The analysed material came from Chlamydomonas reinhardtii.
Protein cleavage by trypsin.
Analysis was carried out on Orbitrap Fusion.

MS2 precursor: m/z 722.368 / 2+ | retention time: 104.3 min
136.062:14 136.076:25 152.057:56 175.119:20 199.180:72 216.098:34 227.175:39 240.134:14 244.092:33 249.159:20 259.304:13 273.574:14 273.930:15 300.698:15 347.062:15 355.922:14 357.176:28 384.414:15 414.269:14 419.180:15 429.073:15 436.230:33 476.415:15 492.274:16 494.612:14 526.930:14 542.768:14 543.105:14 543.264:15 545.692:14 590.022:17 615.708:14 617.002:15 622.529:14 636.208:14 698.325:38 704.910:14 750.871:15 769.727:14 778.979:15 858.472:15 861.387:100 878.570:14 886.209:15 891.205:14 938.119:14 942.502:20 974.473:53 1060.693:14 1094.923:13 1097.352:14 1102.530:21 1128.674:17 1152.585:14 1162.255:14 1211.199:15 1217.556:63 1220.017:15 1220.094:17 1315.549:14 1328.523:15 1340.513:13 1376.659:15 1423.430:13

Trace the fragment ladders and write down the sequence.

For precursor m/z 722.368 and charge 2+: neutral mass 1442.721 Da.

The y series goes from the C-terminus, and its starting value is water plus a proton (19.018):
y1 175.119: +156.101 = R
y3 436.230: +261.111 = maybe F + N; order not shown
y5 698.325: +262.095 = maybe D + F, or M + M; order not shown
y6 861.387: +163.062 = Y
y7 974.473: +113.086 = L/I
y8 1102.530: +128.057 = Q
y9 1217.556: +115.026 = D
Gap from the last y ion to MH+: 226.17 = tentatively L/I + L/I

Combined: {226.17}DQLY{262.095}{261.111}R. These steps give only the mass of each gap. Leu and Ile weigh the same, so both are written L.

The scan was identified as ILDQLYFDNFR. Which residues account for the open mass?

226.17: IL, 226.168 by calculation
262.095: FD, 262.095 by calculation
261.111: NF, 261.111 by calculation
Total: 1442.719 Da calculated, 1442.721 Da from the precursor.

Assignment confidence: 99%
Matched peaks:
| m/z | ion |
|---|---|
| 136.076 | imm(Y) |
| 175.119 | y1 |
| 199.180 | a2 |
| 227.175 | b2 |
| 357.176 | internal LDQ |
| 436.230 | y3 |
| 542.768 | y8-18^2 |
| 698.325 | y5 |
| 861.387 | y6 |
| 974.473 | y7 |
| 1102.530 | y8 |
| 1217.556 | y9 |